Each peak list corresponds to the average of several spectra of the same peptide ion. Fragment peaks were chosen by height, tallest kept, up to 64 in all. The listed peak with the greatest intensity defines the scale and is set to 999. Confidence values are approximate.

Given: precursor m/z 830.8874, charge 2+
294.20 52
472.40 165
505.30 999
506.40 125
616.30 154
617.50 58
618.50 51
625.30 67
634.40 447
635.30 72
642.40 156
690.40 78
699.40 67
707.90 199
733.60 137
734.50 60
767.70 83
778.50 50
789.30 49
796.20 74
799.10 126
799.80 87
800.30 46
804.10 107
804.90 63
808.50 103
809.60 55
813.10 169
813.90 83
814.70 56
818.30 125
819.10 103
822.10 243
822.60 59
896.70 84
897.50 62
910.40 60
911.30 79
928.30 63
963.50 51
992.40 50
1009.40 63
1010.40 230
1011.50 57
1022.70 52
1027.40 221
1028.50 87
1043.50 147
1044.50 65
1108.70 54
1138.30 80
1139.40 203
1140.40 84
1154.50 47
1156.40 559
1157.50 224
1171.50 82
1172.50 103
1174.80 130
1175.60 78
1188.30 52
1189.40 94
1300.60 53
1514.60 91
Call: VFNQEM[Oxidation]YVEPNFK
Probability correct: 0.99
Explained intensity: 65%
Bonds covered: 9 of 12
From protein: Mitogen-activated protein kinase spm1 (spm1, Q92398)
Position in protein: 10-22
Species: Schizosaccharomyces pombe
Order taken from the database: V1-F2, M6-Y7, P10-N11
Peaks accounted for: 294.20 is y2, 472.40 is b4-NH3, 505.30 is y4, 506.40 is y4+i, 616.30 is y5-H2O, 634.40 is y5, 635.30 is y5+i, 707.90 is y11(2+), 733.60 is y6, 734.50 is y6+i, 822.10 is precursor-H2O(2+), 910.40 is b7-H2O, 911.30 is b7-NH3, 928.30 is b7, 1009.40 is b8-H2O, 1010.40 is b8-NH3, 1011.50 is b8-NH3+i, 1027.40 is b8, 1028.50 is b8+i, 1043.50 is y8, 1044.50 is y8+i, 1139.40 is b9-NH3, 1140.40 is b9-NH3+i, 1154.50 is y9-H2O, 1156.40 is b9, 1157.50 is b9+i, 1172.50 is y9, 1300.60 is y10, 1514.60 is b12

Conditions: Taxonomy: Schizosaccharomyces pombe. Fragmentation | CID. Fragment tolerance: 0.5 m/z.